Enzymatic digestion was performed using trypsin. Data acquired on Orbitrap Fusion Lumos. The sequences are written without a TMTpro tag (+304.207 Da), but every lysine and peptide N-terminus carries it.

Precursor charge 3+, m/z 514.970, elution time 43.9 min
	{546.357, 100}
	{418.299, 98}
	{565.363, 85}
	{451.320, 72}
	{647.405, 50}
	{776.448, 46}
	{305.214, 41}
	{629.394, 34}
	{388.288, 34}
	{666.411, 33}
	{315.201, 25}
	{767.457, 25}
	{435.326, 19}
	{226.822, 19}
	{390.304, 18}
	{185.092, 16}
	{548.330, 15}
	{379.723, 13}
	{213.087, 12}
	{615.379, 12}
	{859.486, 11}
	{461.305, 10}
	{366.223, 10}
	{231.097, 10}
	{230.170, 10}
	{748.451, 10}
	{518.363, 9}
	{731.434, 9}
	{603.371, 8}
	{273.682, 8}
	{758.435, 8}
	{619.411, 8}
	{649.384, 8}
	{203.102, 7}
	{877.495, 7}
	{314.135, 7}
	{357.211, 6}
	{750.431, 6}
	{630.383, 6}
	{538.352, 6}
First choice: LQTETTNK
Reliability: very strong, 99%
Modifications: only the fixed ones | Molecular formula: C54[13C]14H117N13[15N]4O22 | Cleavages seen: 7 of 7 | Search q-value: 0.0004 | Observed mass: 1541.888 Da | Order not shown by the fragments: none
Explained peaks: 546.357 -> b2, 418.299 -> b1, 565.363 -> y2, 451.320 -> y1, 647.405 -> b3, 776.448 -> b4, 305.214 -> cleaved tag, 629.394 -> b3-H2O, 666.411 -> y3, 767.457 -> y4, 390.304 -> a1, 185.092 -> int(TT-H2O), 213.087 -> int(TE-H2O), 859.486 -> b5-H2O, 231.097 -> int(TE), 748.451 -> a4, 518.363 -> a2, 758.435 -> b4-H2O, 619.411 -> a3, 649.384 -> y3-NH3, 203.102 -> int(TT), 877.495 -> b5, 750.431 -> y4-NH3, 630.383 -> b3-NH3